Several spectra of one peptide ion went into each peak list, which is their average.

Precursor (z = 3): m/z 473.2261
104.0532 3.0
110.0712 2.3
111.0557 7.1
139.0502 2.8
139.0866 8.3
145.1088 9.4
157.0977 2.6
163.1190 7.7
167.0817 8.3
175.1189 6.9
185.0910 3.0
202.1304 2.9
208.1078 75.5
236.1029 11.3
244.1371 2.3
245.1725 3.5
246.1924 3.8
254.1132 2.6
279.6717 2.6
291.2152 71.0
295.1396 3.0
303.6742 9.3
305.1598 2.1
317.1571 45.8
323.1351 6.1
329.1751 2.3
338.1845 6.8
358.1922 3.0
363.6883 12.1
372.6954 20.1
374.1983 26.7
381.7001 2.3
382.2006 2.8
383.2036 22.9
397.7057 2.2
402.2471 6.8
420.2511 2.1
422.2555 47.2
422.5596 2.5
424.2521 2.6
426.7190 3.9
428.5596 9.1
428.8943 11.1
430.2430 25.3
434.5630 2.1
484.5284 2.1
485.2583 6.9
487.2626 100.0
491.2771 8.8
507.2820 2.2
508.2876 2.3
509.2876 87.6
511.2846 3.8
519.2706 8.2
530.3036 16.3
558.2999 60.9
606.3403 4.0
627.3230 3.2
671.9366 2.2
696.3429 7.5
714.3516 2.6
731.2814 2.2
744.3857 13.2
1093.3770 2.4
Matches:
1. [iTRAQ4plex]-GDLGASS[Phospho]PSMK[iTRAQ4plex] (0.95)
Molecular formula: C50[13C]6H97N14[15N]2O22PS
Assigned peaks: 104.0532 -> immonium M | 145.1088 -> cleaved tag | 157.0977 -> internal PS-CO | 167.0817 -> internal PS-H2O | 185.0910 -> internal PS | 202.1304 -> b1 | 291.2152 -> y1 | 303.6742 -> y4(2+) | 317.1571 -> b2 | 338.1845 -> y5-H3PO4(2+) | 381.7001 -> y6-H3PO4(2+) | 402.2471 -> a3 | 422.2555 -> y2 | 430.2430 -> b3 | 487.2626 -> b4 | 491.2771 -> y3-H2O | 509.2876 -> y3 | 530.3036 -> a5 | 558.2999 -> b5 | 606.3403 -> y4 | 627.3230 -> b6-H2O | 714.3516 -> b7-H3PO4

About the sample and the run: Source species: Mus musculus. How were the ions fragmented? By HCD.